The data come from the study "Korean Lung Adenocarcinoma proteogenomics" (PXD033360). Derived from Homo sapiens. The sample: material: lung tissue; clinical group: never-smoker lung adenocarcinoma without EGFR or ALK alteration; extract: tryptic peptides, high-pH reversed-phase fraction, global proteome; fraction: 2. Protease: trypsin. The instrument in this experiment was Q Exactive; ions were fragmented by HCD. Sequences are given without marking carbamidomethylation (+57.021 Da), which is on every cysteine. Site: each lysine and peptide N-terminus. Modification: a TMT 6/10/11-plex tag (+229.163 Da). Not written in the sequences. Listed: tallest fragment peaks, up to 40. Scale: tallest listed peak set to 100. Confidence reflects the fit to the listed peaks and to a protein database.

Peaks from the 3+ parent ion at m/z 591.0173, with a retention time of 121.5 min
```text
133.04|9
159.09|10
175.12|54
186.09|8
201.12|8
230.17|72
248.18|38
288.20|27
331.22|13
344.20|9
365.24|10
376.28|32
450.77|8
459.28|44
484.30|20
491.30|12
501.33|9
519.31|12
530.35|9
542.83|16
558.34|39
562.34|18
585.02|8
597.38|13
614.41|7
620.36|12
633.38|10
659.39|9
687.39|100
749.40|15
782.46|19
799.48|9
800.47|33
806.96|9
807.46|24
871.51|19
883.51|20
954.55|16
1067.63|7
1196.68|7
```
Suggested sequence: TQVELATGQLGLRR (98%)
Explained intensity: 68% | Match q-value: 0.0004 | Neutral mass: 1770.030 Da
Interpreted peaks:
mz,ion
175.12,y1
186.09,internal-GQ
230.17,whole tag
331.22,b1
450.77,y8²⁺
459.28,b2
484.30,y4-NH3
501.33,y4
530.35,a3
542.83,y10²⁺
558.34,b3
585.02,prec-H2O³⁺
597.38,y5-NH3
614.41,y5
659.39,a4
687.39,b4
782.46,b5-H2O
800.47,b5
871.51,b6
883.51,y8-NH3
954.55,b7-H2O
1067.63,y10-NH3
1196.68,y11-NH3